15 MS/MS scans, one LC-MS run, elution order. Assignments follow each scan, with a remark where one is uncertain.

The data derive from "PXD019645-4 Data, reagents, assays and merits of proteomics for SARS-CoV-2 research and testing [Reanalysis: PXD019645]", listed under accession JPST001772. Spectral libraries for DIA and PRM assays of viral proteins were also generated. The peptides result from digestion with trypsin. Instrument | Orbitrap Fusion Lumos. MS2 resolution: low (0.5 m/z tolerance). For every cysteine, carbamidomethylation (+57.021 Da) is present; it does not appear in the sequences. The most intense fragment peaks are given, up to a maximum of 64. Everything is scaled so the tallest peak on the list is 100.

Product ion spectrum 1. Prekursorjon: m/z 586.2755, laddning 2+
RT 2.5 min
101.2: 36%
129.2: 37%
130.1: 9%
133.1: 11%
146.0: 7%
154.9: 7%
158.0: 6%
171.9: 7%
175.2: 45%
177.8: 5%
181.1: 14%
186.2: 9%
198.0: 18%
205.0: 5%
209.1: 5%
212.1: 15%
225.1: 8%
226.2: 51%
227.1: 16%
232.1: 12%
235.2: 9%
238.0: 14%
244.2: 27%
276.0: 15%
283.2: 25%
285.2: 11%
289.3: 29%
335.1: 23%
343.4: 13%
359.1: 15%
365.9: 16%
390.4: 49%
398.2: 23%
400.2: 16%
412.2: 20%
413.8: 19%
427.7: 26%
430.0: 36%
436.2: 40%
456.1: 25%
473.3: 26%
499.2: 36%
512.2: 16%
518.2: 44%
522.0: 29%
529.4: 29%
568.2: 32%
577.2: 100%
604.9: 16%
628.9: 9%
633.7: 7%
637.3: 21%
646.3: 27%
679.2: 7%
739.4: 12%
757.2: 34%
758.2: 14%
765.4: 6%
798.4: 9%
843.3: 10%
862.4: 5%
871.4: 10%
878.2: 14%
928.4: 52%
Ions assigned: 175.2 y1 +R | 232.1 y2 +G | 289.3 y3 +G | 390.4 y4 +T | 518.2 y5 +Q | 646.3 y6 +Q | 871.4 y8 +PQ | 436.2 y8 2+ | 928.4 y9 +G | 244.2 b2 +QD | 398.2 b4 +GP | 158.0 y1-NH3 | 226.2 b2-H2O | 283.2 b3-H2O | 637.3 b6-NH3 | 765.4 b7-NH3 | 101.2 a1 | 577.2 parent-H2O 2+
ID: QDGPQQQTGGR (very strong)
Formula: C45H74N18O19; Theoretical neutral mass: 1170.5378 Da; Bond coverage: 9 of 10; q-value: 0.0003; Precursor neutral mass: 1170.536 Da; Order not shown by the fragments: Q1-D2

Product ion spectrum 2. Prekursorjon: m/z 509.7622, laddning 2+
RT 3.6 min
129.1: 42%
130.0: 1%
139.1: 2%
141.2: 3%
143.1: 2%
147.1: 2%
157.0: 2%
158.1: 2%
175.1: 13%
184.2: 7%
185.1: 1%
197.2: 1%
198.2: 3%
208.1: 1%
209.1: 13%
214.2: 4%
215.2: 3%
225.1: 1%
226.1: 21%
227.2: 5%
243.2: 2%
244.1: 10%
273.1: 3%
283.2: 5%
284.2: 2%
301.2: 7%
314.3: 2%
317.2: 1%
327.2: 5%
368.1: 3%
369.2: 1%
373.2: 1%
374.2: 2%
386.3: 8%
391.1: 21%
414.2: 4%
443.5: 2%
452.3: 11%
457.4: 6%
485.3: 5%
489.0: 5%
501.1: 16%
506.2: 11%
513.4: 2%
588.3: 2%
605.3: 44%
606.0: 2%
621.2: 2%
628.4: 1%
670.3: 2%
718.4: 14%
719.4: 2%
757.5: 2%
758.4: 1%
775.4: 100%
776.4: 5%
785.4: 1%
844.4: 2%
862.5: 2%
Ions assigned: 175.1 y1 +R | 391.1 y3 +SE | 506.2 y4 +D | 605.3 y5 +V | 718.4 y6 +I | 775.4 y7 +G | 452.3 y8 2+ +K | 244.1 b2 +DK | 301.2 b3 +G | 414.2 b4 +I | 844.4 b8 | 158.1 y1-NH3 | 226.1 b2-H2O | 283.2 b3-H2O | 273.1 a3 | 386.3 a4 | 485.3 a5 | 719.4 y6 M+1 | 776.4 y7 M+1
ID: DKGIVDSER (very strong)
Formula: C41H71N13O17; Theoretical neutral mass: 1017.5091 Da; Bond coverage: 7 of 8; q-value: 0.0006; Precursor neutral mass: 1017.510 Da; Order not shown by the fragments: S7-E8

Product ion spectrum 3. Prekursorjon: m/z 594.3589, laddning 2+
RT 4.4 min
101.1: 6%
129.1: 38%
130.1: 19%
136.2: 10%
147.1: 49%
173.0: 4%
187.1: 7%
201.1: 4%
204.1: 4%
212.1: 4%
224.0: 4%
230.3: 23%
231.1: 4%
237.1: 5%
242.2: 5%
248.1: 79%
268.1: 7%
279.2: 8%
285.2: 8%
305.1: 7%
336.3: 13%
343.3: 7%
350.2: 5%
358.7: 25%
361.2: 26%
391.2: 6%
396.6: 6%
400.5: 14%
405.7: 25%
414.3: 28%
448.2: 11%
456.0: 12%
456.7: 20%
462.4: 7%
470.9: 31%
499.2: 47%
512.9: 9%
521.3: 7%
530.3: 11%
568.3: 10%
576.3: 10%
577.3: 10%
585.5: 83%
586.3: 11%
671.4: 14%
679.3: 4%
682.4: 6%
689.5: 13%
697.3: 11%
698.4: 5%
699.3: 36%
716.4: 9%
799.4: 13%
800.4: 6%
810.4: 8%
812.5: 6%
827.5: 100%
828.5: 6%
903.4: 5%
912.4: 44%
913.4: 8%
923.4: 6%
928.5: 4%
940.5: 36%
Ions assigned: 147.1 y1 +K | 361.2 y3 +DV | 576.3 y5 +SQ | 689.5 y6 +L | 530.3 y9 2+ +TLR | 230.3 b2 +KT | 499.2 b4 +LR | 699.3 b6 +LS | 827.5 b7 +Q | 129.1 y1-H2O | 336.3 y6-H2O 2+ | 212.1 b2-H2O | 682.4 b6-NH3 | 810.4 b7-NH3 | 101.1 a1 | 414.3 b7 2+ or y7-H2O 2+ | 671.4 y6-H2O or a6 | 585.5 parent-H2O 2+
ID: KTLRLSQDVK (strong)
Formula: C51H94N16O16; Theoretical neutral mass: 1186.7034 Da; Bond coverage: 7 of 9; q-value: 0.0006; Precursor neutral mass: 1186.703 Da; Order not shown by the fragments: L3-R4, D8-V9

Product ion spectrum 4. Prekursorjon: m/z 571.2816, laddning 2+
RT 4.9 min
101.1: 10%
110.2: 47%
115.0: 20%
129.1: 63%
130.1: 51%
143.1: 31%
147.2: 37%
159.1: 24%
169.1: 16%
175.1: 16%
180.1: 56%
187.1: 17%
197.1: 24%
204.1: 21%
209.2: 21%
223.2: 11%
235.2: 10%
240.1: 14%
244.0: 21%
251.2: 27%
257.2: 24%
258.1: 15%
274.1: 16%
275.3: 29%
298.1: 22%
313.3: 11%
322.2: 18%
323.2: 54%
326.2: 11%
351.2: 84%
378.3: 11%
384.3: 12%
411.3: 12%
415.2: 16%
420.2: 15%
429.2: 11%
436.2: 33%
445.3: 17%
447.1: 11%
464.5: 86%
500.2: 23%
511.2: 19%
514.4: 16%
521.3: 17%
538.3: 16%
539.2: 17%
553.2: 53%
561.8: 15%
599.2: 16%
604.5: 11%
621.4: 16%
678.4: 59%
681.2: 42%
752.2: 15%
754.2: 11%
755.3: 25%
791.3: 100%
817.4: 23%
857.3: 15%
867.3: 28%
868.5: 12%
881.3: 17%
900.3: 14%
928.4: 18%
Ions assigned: 147.2 y1 +K | 275.3 y2 +Q | 621.4 y4 +CW | 678.4 y5 +G | 791.3 y6 +L | 928.4 y7 +H | 143.1 b2 +AA | 351.2 b4 +AH | 521.3 b6 +LG | 681.2 b7 +C | 867.3 b8 +W | 129.1 y1-H2O | 257.2 y2-H2O | 115.0 a2 | 323.2 a4 | 464.5 b5 or y7 2+ | 110.2 imm. H | 159.1 imm. W
ID: AAAHLGCWQK (very strong)
Formula: C50H76N16O13S; Theoretical neutral mass: 1140.5498 Da; Bond coverage: 8 of 9; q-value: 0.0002; Precursor neutral mass: 1140.549 Da; Order not shown by the fragments: none

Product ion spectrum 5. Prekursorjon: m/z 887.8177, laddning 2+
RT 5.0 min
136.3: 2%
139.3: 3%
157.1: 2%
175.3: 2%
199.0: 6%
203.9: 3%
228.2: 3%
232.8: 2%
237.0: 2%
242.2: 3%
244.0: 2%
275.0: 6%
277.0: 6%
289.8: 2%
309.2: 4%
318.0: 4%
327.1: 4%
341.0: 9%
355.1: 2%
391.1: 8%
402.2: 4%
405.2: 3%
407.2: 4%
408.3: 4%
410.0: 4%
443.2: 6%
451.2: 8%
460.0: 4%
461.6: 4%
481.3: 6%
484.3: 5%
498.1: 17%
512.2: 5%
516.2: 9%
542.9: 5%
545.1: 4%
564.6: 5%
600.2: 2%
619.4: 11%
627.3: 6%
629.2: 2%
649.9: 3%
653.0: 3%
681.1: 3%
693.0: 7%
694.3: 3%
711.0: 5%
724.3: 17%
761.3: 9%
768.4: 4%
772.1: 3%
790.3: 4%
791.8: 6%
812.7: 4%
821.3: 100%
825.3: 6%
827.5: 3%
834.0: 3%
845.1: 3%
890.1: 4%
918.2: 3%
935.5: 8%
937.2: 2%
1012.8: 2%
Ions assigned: 498.1 y3 +CYR | 627.3 y4 +E | 724.3 y5 +P | 821.3 y6 +P | 935.5 y7 +N | 711.0 b5 | 157.1 y1-H2O | 693.0 b5-H2O | 937.2 b7-NH3
ID: ECCNM(ox)ENPPECYR (very strong)
Formula: C68H103N21O27S4; Theoretical neutral mass: 1773.6215 Da; Bond coverage: 6 of 12; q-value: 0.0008; Precursor neutral mass: 1773.621 Da; Order not shown by the fragments: E1-M5, C11-R13

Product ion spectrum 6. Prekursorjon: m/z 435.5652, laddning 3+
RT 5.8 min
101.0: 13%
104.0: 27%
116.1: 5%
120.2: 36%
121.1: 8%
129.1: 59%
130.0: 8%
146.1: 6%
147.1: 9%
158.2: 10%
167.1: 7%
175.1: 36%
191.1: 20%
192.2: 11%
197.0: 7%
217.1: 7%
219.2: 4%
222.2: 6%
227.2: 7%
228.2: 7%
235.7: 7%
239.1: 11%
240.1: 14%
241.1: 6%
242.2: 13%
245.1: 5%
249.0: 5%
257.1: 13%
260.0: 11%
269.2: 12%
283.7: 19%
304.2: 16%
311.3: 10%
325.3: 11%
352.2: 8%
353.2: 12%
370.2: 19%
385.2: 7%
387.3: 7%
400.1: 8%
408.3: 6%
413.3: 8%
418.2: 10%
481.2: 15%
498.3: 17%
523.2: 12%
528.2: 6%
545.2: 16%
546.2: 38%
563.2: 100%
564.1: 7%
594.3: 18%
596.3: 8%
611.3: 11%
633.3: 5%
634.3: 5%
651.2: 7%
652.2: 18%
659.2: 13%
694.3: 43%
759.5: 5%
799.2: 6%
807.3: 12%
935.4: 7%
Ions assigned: 175.1 y1 +R | 304.2 y2 +E | 563.2 y4 +QM | 694.3 y5 +M | 807.3 y6 +L | 935.4 y7 +Q | 596.3 y9 2+ +KQ | 242.2 b2 +LK | 370.2 b3 +Q | 498.3 b4 +Q | 611.3 b5 +L | 158.2 y1-NH3 | 418.2 y3-NH3 | 545.2 y4-H2O | 546.2 y4-NH3 | 523.2 y8-H2O 2+ | 352.2 b3-H2O | 353.2 b3-NH3 | 481.2 b4-NH3 | 594.3 b5-NH3 | 104.0 imm. M | 564.1 y4 M+1
ID: LKQQLMQMER (very strong)
Formula: C54H97N17O16S2; Theoretical neutral mass: 1303.6741 Da; Bond coverage: 8 of 9; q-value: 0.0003; Precursor neutral mass: 1303.674 Da; Order not shown by the fragments: Q7-M8

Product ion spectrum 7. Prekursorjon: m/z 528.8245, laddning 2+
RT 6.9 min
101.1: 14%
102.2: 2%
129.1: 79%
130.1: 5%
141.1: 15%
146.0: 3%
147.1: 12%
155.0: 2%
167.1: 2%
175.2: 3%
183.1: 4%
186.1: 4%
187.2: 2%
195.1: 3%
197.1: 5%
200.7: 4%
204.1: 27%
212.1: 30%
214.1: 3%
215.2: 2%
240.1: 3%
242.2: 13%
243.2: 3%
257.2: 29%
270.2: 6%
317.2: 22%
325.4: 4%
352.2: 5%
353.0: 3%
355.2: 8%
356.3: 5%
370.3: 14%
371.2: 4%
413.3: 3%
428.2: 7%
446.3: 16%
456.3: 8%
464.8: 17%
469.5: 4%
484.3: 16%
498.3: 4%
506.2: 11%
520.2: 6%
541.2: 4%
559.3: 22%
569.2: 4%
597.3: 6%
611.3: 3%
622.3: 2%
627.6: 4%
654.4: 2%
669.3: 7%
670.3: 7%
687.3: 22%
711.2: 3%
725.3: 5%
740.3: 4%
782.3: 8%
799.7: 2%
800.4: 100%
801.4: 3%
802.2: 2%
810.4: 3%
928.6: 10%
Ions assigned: 147.1 y1 +K | 204.1 y2 +G | 687.3 y7 | 800.4 y8 +L | 928.6 y9 +Q | 464.8 y9 2+ | 257.2 b2 +KQ | 370.3 b3 +L | 782.3 b7 | 129.1 y1-H2O | 186.1 y2-H2O | 669.3 y7-H2O | 670.3 y7-NH3 | 240.1 b2-NH3 | 352.2 b3-H2O | 101.1 a1 | 371.2 b3 M+1 | 801.4 y8 M+1
ID: KQLVIEAAGK (very strong)
Formula: C47H85N13O14; Theoretical neutral mass: 1055.6339 Da; Bond coverage: 6 of 9; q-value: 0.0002; Precursor neutral mass: 1055.634 Da; Order not shown by the fragments: V4-A7

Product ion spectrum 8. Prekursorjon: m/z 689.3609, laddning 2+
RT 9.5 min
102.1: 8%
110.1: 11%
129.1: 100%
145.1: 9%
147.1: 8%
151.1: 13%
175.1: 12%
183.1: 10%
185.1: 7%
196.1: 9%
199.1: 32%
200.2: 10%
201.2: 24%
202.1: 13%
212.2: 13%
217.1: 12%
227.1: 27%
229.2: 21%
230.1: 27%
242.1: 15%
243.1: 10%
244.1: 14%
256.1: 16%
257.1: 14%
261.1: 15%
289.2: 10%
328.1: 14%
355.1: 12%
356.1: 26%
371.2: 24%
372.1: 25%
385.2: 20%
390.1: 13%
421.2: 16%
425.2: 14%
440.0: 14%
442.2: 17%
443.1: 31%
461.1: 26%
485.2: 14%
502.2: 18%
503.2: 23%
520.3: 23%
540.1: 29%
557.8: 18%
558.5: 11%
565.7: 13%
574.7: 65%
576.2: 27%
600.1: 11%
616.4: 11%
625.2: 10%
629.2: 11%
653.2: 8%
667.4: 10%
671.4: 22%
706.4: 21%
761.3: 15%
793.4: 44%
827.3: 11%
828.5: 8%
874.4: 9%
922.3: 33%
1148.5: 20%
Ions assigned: 175.1 y1 +R | 421.2 y3 +VF | 520.3 y4 +V | 706.4 y5 +W | 793.4 y6 +S | 922.3 y7 +E | 1148.5 y9 +PE | 574.7 y9 2+ | 230.1 b2 +KT | 502.2 y4-H2O | 212.2 b2-H2O
ID: KTPEESWVVFR (very strong)
Formula: C64H96N16O18; Theoretical neutral mass: 1376.7089 Da; Bond coverage: 7 of 10; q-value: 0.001; Precursor neutral mass: 1376.707 Da; Order not shown by the fragments: K1-T2, P3-E4, V9-F10

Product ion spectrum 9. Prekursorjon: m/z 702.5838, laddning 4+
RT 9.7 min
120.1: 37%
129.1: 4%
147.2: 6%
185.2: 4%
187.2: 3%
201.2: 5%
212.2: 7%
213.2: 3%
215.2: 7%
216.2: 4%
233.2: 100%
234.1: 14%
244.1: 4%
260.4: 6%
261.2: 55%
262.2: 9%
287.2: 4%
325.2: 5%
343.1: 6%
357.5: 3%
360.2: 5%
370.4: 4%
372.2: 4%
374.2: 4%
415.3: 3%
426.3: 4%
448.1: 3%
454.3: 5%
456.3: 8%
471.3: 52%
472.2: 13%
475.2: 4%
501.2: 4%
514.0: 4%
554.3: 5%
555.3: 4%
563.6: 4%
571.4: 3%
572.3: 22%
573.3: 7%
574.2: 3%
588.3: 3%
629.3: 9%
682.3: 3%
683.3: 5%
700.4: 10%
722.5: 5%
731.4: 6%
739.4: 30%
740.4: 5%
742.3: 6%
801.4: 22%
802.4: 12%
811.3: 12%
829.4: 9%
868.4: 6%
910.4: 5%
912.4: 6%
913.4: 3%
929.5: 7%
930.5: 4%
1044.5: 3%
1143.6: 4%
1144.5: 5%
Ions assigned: 147.2 y1 +K | 912.4 y10 | 1143.6 b11 | 572.3 b11 2+ | 629.3 b12 2+ +N | 129.1 y1-H2O | 742.3 b7-NH3 | 829.4 b8-NH3 | 471.3 b4-NH3 or b9-H2O 2+ | 120.1 imm. F | 913.4 y10 M+1
ID: MQNNSSPSISPNTSFTSDGSPSPLGGIK (moderate)
Precursor neutral mass: 2806.306 Da

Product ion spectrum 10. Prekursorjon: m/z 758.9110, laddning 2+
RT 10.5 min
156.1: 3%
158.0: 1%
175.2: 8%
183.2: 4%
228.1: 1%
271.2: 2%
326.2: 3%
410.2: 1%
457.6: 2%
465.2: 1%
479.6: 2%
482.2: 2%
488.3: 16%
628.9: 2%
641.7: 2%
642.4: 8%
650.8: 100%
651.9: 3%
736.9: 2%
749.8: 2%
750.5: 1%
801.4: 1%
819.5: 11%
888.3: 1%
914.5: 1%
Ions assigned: 175.2 y1 +R | 819.5 y7 | 488.3 y8 2+ +R | 650.8 y11 2+ +PLD | 271.2 y2-NH3 | 801.4 y7-H2O | 749.8 parent-H2O 2+
ID: TDPLDRPTFSVLR (strong)
Formula: C67H109N19O21; Theoretical neutral mass: 1515.8045 Da; Bond coverage: 4 of 12; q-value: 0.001; Precursor neutral mass: 1515.807 Da; Order not shown by the fragments: T1-D2, P3-D5, P7-L12

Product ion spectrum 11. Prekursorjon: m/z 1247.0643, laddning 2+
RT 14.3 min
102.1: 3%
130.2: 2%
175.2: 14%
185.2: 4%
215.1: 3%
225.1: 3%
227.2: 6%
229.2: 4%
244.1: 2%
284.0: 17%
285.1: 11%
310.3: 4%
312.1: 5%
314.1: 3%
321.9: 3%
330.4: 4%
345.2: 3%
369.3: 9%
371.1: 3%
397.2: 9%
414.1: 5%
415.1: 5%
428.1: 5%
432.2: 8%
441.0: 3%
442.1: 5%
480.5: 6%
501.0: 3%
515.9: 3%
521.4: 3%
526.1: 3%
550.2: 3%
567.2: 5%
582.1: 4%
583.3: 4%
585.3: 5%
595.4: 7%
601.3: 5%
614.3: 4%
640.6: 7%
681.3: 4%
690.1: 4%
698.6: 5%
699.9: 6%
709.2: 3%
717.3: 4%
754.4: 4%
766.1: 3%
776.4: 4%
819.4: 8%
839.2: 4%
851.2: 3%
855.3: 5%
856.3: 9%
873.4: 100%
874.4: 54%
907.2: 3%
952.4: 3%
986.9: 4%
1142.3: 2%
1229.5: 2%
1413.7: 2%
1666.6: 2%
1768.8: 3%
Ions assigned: 175.2 y1 +R | 432.2 y3 +WA | 776.4 y7 | 873.4 y8 +P | 1666.6 y14 | 229.2 y2-NH3 | 614.3 y5-H2O | 855.3 y8-H2O | 856.3 y8-NH3 | 225.1 b2-H2O | 312.1 b3-H2O | 595.4 b6-H2O | 102.1 a1 | 215.1 a2 | 585.3 a6 | 874.4 y8 M+1
ID: ELSPEGITCCCSLIPSGAEWAR (strong)
Formula: C104H165N29O36S3; Theoretical neutral mass: 2492.1134 Da; Bond coverage: 5 of 21; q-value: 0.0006; Precursor neutral mass: 2492.114 Da; Order not shown by the fragments: E1-T8, C9-I14, S16-E19, W20-A21

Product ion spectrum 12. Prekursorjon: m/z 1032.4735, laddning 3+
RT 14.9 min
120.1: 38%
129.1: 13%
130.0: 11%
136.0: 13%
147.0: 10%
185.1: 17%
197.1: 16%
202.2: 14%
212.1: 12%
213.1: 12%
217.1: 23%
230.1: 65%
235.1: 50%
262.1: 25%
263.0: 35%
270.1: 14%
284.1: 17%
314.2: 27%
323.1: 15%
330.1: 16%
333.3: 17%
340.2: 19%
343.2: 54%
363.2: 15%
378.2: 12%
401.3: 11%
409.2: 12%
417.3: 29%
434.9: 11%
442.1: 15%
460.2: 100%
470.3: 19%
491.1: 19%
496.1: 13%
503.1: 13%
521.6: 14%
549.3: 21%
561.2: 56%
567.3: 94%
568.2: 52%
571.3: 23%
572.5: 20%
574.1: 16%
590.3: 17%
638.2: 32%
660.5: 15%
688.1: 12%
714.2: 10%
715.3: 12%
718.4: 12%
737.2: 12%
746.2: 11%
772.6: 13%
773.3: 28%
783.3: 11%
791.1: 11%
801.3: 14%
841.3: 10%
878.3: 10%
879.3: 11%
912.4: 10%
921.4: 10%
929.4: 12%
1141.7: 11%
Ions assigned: 147.0 y1 +K | 333.3 y3 +SV | 470.3 y4 +H | 567.3 y5 +P | 284.1 y5 2+ | 714.2 y6 +F | 801.3 y7 +S | 401.3 y7 2+ | 929.4 y8 +Q | 230.1 b2 +ND | 343.2 b3 +L | 878.3 b8 | 129.1 y1-H2O | 549.3 y5-H2O | 212.1 b2-H2O | 202.2 a2 | 120.1 imm. F
ID: NDLM(ox)DGDTLDFNFDNVLPNQSFPHSVK (strong)
Formula: C135H199N35O47S; Theoretical neutral mass: 3094.3978 Da; Bond coverage: 10 of 26; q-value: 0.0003; Precursor neutral mass: 3094.399 Da; Order not shown by the fragments: N1-D2, M4-T8, L9-N19, S25-V26

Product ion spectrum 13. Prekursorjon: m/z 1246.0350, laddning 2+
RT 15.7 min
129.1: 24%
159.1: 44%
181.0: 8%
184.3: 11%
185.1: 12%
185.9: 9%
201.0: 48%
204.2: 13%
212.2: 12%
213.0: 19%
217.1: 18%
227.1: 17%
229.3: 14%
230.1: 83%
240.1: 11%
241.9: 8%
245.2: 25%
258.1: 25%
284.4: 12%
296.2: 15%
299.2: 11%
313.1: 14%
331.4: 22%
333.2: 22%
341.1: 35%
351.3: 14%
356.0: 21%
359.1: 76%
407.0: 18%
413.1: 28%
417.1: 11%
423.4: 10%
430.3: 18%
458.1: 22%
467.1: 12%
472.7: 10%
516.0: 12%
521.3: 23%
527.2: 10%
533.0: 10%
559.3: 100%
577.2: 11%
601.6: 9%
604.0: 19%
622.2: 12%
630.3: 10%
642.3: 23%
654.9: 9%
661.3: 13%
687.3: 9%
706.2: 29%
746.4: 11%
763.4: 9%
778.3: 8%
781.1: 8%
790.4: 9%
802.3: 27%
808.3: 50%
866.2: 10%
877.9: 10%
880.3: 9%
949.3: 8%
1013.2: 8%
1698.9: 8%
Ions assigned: 204.2 y2 +GK | 333.2 y3 +E | 559.3 y5 +PE | 706.2 y6 +M(ox) | 866.2 y7 +C | 230.1 b3 +TGA | 359.1 b4 +E | 458.1 b5 +V | 129.1 y1-H2O | 949.3 y8-H2O | 212.2 b3-H2O | 341.1 b4-H2O | 430.3 a5 | 527.2 a6
ID: TGAEVPFFETWMQTCM(ox)PEEGK (strong)
Formula: C109H159N25O36S3; Theoretical neutral mass: 2490.0542 Da; Bond coverage: 8 of 20; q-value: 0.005; Precursor neutral mass: 2490.055 Da; Order not shown by the fragments: T1-A3, P6-T14, P17-E18, G20-K21

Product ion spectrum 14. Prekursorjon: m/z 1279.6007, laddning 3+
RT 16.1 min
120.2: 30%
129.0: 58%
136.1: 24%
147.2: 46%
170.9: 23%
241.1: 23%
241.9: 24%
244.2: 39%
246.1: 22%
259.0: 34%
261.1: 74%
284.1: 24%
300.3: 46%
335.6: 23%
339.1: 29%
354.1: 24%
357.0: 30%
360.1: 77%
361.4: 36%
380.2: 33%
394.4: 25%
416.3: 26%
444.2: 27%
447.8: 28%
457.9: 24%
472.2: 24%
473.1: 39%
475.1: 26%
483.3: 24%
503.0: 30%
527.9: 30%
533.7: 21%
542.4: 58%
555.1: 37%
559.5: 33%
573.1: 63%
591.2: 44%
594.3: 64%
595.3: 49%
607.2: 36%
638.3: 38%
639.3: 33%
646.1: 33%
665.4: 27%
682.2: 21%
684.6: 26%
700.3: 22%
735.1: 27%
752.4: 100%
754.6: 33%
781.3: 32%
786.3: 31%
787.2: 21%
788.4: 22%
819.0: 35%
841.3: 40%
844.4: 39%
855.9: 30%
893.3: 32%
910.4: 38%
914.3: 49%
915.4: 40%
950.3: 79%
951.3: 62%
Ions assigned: 147.2 y1 +K | 261.1 y2 +N | 360.1 y3 +V | 594.3 y5 +SF | 665.4 y6 +A | 752.4 y7 +S | 950.3 y9 +PT | 914.3 b9 | 457.9 b9 2+ | 129.0 y1-H2O | 120.2 imm. F | 136.1 imm. Y
ID: KLGLNMGEAIGMSTEELFNDEDLDYTPTSASFVNK (strong)
Formula: C166H258N40O60S2; Theoretical neutral mass: 3835.7808 Da; Bond coverage: 8 of 34; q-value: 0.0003; Precursor neutral mass: 3835.780 Da; Order not shown by the fragments: K1-A9, I10-T26, P27-T28, S31-F32

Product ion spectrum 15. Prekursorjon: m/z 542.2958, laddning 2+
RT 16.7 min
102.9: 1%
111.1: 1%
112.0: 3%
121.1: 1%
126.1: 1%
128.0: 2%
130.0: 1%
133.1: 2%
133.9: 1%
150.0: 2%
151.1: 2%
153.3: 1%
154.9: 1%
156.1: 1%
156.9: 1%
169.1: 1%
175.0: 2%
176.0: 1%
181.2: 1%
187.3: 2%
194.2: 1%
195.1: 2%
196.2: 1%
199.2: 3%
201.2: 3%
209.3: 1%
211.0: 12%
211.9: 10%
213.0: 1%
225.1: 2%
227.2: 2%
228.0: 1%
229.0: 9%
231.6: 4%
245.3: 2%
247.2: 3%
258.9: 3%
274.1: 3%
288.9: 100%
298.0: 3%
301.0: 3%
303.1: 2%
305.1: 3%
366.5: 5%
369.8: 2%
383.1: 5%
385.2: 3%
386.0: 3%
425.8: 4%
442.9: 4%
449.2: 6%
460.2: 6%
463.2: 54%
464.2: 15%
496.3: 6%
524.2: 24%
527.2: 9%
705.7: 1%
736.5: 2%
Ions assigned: 442.9 b4 | 288.9 y3 or b2 | 524.2 b5-H2O or y5-H2O
ID: CKGPVRPGGR (weak)
Precursor neutral mass: 1082.577 Da